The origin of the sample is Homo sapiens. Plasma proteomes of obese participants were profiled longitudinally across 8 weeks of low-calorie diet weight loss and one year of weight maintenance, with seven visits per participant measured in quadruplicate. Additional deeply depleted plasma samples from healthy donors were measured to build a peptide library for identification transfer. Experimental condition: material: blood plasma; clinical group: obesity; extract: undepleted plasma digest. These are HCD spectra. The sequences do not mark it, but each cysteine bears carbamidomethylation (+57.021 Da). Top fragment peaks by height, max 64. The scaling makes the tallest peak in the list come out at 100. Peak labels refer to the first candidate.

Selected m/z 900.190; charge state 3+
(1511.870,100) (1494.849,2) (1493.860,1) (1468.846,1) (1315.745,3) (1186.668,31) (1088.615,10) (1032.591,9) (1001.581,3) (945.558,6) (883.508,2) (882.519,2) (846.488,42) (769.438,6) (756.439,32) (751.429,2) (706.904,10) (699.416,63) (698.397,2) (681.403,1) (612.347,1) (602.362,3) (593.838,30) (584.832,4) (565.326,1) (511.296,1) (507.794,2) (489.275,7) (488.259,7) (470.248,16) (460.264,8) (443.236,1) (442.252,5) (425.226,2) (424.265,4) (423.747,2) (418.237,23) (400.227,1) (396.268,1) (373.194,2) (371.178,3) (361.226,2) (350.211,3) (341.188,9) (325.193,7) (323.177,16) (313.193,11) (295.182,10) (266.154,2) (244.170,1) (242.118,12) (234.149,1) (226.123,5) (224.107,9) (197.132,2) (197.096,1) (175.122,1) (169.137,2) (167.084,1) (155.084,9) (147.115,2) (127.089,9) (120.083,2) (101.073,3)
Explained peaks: y1+ 175.122, y3+ 361.226, y9+ 1001.581, y10+ 1088.615, y12+ 1315.745, y13++ 706.904, y14+ 1511.870, y14++ 756.439, y8-H2O+ 882.519, y8-NH3+ 883.508, y8-NH3++ 442.252, y14-H2O+ 1493.860, y14-NH3+ 1494.849, VPQ internal 325.193, VPQV internal 424.265, imm. Q 101.073
Interpretation: NALLVRYTKKVPQVSTPTLVEVSR
P(correct): 0.90
Also possible: -
Modified residues: none | Molecular formula: C121H208N34O35 | Monoisotopic mass: 2697.5541 Da | Protein: Albumin (ALB, P02768) | Location: 429-452 | Species: Homo sapiens | Observed mass: 2697.548 Da